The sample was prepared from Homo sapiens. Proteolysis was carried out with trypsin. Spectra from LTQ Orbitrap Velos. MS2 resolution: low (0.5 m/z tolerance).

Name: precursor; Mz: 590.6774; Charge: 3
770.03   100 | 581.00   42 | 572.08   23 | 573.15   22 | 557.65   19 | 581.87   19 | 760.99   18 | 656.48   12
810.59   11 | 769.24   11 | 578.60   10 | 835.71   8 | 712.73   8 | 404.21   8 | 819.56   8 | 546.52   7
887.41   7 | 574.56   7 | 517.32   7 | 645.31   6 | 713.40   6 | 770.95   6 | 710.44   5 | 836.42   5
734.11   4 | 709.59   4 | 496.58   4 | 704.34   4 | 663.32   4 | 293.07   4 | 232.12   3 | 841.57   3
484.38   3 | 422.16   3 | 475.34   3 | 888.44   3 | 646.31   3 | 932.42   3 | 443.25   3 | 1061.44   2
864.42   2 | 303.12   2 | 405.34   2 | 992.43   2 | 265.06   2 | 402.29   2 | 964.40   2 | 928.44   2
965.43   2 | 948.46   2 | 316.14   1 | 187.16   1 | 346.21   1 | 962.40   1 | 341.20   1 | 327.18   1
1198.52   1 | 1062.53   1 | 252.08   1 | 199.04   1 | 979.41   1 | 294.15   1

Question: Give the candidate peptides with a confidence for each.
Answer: VK[+4.0251]NIIHEEVEK[+4.0251]YEK[+4.0251] - very strong, 99%

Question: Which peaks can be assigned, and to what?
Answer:
b2	232.12
y3	443.25
b8++	484.38
y13+++	557.65
y10++	656.48
b6	709.59
y12-H2O++	760.99
y12++	770.03
b13++	810.59
y13++	835.71
y7	932.42
y8	1061.44
y8 isotope	1062.53

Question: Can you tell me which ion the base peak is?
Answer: Ion: y12++. m/z: 770.03. Corresponds to the last 12 residues (NIIHEEVEKYEK), charge 2+.

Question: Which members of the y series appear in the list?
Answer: y3, y7, y8, y10, y12 and y13.

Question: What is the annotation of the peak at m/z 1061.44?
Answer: The identity of the m/z 1061.44 peak is y8: the last 8 residues (EEVEKYEK), charge 1+.

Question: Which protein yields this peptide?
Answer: Interferon-induced GTP-binding protein Mx2 (MX2, P20592), residues 472 to 485.